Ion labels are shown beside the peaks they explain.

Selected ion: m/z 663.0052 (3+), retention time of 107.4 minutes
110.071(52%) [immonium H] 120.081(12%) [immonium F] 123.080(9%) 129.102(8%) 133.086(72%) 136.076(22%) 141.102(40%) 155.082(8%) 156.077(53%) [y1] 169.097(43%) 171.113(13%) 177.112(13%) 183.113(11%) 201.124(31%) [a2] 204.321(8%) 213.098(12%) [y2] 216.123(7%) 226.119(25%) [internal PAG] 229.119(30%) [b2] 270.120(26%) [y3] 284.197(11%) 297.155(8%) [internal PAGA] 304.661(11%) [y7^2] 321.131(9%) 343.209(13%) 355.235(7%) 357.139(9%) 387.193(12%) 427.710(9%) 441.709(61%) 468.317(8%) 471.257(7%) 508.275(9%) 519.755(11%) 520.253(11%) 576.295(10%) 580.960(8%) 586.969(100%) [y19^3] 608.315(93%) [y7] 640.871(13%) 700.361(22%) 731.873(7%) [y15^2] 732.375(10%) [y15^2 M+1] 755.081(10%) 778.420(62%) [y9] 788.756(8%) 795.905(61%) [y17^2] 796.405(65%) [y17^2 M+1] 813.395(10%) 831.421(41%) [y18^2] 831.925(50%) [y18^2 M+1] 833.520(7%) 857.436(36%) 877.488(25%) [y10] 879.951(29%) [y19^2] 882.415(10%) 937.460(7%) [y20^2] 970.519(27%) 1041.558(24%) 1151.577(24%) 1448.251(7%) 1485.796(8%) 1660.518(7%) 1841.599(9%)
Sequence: LDPAGAAETFHVGLPGALGGH
Probability correct: 0.99
PTMs: none | Monoisotopic mass: 1985.9959 Da | Bond coverage: 11 of 20 | Neutral mass: 1985.994 Da

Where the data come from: Organism of origin: Homo sapiens. Sample conditions: strain: Kit225; material: T-cells; silac mix: unstimulated (light), IL-2 5 min (medium), IL-15 5 min (heavy); method: triple SILAC, Q Exactive; extract: phosphotyrosine immunoprecipitation. Frag. method: HCD.